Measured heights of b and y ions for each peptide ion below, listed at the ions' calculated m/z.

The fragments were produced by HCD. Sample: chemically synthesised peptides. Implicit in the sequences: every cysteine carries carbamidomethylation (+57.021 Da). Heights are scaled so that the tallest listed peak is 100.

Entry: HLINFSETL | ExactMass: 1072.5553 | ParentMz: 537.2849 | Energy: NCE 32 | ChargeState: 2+
m/z, Rel. Int., assignment
132.102, 74, y1
233.150, 100, y2
251.150, 84, b2
364.234, 33, b3
478.277, 63, b4
625.346, 86, b5
712.378, 39, b6
823.420, 34, y7
841.420, 69, b7
942.468, 17, b8

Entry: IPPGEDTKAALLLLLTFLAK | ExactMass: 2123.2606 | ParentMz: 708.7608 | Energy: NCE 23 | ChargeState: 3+
m/z, Rel. Int., assignment
147.113, 5, y1
211.144, 32, b2
218.150, 4, y2
331.234, 1, y3
403.263, 5, y7^2
478.302, 8, y4
490.756, 4, b10^2
547.298, 15, b11^2
579.350, 17, y5
603.840, 20, b12^2
660.382, 32, b13^2
692.434, 20, y6
716.924, 22, b14^2
773.466, 12, b15^2
805.518, 18, y7
823.990, 5, b16^2
909.043, 5, y17^2
918.602, 12, y8
954.066, 2, b18^2
957.569, 100, y18^2
989.585, 2, b19^2
1006.096, 5, y19^2
1031.686, 5, y9
1093.589, 2, b11

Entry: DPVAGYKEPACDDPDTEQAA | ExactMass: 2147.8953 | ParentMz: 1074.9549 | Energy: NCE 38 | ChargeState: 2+
m/z, Rel. Int., assignment
161.092, 5, y2
213.087, 100, b2
289.151, 8, y3
312.155, 75, b3
383.193, 29, b4
440.214, 41, b5
603.277, 28, b6
731.372, 6, b7
860.415, 44, b8
1028.505, 7, b10
1188.535, 5, b11
1303.562, 15, b12
1418.589, 13, b13

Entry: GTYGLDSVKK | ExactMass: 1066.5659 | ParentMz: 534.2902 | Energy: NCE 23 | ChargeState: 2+
m/z, Rel. Int., assignment
147.113, 15, y1
159.076, 20, b2
275.208, 6, y2
379.161, 7, b4
455.256, 100, y8^2
461.308, 12, y4
505.779, 14, y9^2
576.335, 24, y5
607.272, 5, b6
689.419, 14, y6
746.441, 75, y7
793.373, 5, b8
909.504, 49, y8
921.468, 5, b9

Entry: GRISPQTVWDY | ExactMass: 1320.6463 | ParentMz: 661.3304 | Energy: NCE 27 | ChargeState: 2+
m/z, Rel. Int., assignment
182.081, 13, y1
214.130, 1, b2
297.108, 24, y2
320.182, 2, b6^2
327.214, 1, b3
370.706, 8, b7^2
414.246, 12, b4
420.240, 6, b8^2
483.187, 19, y3
513.280, 15, b9^2
570.793, 4, b10^2
582.256, 1, y4
639.357, 14, b6
683.304, 1, y5
740.405, 26, b7
839.473, 100, b8
908.415, 3, y7
1025.553, 30, b9
1140.580, 18, b10

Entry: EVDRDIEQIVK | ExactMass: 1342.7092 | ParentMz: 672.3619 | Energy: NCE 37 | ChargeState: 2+
m/z, Rel. Int., assignment
147.113, 44, y1
229.118, 3, b2
246.181, 33, y2
359.265, 4, y3
364.682, 1, b6^2
429.204, 3, b7^2
487.324, 2, y4
493.233, 5, b8^2
500.246, 5, b4
500.793, 3, y8^2
549.775, 1, b9^2
599.309, 1, b10^2
607.841, 2, y10^2
615.273, 11, b5
616.366, 1, y5
728.357, 12, b6
844.477, 1, y7
857.400, 63, b7
985.458, 100, b8
1098.543, 36, b9
1115.605, 1, y9
1197.611, 11, b10
1214.674, 1, y10

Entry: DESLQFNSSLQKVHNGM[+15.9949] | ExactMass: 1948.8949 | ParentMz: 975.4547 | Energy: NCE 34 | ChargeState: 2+
m/z, Rel. Int., assignment
166.053, 15, y1
245.077, 79, b2
332.109, 100, b3
445.193, 18, b4
474.177, 62, y4
573.245, 38, y5
573.251, 38, b5
701.340, 32, y6
720.320, 15, b6
1116.547, 23, y10
1230.590, 19, y11

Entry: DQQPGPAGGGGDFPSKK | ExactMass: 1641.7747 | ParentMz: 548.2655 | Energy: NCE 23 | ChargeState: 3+
m/z, Rel. Int., assignment
147.113, 1, y1
244.093, 18, b2
275.208, 1, y2
303.684, 1, y5^2
372.151, 11, b3
418.219, 1, y8^2
446.730, 1, y9^2
459.293, 1, y4
469.204, 1, b4
475.241, 1, y10^2
510.759, 1, y11^2
526.226, 1, b5
559.285, 3, y12^2
587.796, 4, y13^2
606.361, 2, y5
636.323, 100, y14^2
694.315, 1, b7
700.352, 14, y15^2
778.409, 1, y7
835.431, 1, y8
892.452, 1, y9
949.474, 1, y10
1020.511, 1, y11

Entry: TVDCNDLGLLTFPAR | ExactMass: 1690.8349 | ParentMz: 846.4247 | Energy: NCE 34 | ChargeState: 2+
m/z, Rel. Int., assignment
175.119, 100, y1
201.123, 61, b2
316.150, 14, b3
343.209, 65, y3
490.277, 33, y4
591.325, 45, y5
704.409, 29, y6
817.493, 19, y7
874.515, 81, y8
987.599, 35, y9
1102.625, 34, y10
1216.668, 22, y11
1376.699, 13, y12
1491.726, 25, y13

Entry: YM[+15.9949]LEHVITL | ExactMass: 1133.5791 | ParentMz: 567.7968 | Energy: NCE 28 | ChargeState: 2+
m/z, Rel. Int., assignment
132.102, 20, y1
233.150, 100, y2
311.106, 17, b2
345.649, 14, b5^2
346.234, 3, y3
395.184, 43, b6^2
424.190, 4, b3
451.726, 14, b7^2
502.250, 20, b8^2
553.233, 3, b4
582.361, 4, y5
690.292, 41, b5
711.404, 4, y6
789.360, 71, b6
824.488, 15, y7
902.444, 67, b7
971.523, 7, y8
1003.492, 13, b8